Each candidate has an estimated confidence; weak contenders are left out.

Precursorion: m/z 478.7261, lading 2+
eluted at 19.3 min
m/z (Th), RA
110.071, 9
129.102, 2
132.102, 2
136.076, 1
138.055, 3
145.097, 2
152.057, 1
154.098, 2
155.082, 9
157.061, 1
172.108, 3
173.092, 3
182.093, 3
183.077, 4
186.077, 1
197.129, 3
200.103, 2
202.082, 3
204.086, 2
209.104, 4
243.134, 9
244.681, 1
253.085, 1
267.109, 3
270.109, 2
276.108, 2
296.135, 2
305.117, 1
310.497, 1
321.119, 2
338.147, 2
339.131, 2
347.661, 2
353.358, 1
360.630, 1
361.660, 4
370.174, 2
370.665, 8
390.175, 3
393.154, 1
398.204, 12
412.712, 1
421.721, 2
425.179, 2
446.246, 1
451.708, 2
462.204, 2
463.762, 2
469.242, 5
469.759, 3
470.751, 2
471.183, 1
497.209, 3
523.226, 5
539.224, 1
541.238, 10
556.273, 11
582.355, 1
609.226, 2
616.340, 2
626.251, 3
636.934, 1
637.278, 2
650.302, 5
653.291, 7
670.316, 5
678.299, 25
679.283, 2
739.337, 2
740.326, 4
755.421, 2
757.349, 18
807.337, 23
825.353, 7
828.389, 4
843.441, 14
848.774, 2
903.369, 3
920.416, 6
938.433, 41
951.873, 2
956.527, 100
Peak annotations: 132.102 y1 +L, 398.204 y3 +HE, 469.242 y4 +A, 556.273 y5 +S, 670.316 y6 +N, 757.349 y7 +S, 828.389 y8 +A, 200.103 b2 +QA, 825.353 b8, 243.134 y2-H2O, 653.291 y6-NH3, 739.337 y7-H2O, 740.326 y7-NH3, 370.174 y7-H2O^2+, 370.665 y7-NH3^2+, 182.093 b2-H2O, 183.077 b2-NH3, 270.109 b3-NH3, 471.183 b5-NH3, 541.238 b6-H2O, 678.299 b7-H2O, 679.283 b7-NH3, 807.337 b8-H2O, 172.108 a2, 296.135 int SAH, 338.147 int AHE, 425.179 int SAHE, 110.071 imm. H
Peptide call: QASNSAHEL 0.99
Molecular formula: C38H61N13O16
Calculated mass: 955.4359 Da
Backbone bonds with an ion: 7 of 8
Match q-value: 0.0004
Taxon: Homo sapiens
Measured neutral mass: 955.438 Da

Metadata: The sample comes from Homo sapiens. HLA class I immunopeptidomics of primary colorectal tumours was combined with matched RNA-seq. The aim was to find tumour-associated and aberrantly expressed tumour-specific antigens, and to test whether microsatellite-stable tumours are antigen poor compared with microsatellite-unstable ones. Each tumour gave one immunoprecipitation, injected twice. Sample conditions: material: primary tumor tissue (large intestine); clinical group: colorectal adenocarcinoma; extract: HLA class I peptides (W6/32 immunoprecipitation). Protease: none. Acquisition instrument: Orbitrap Ascend.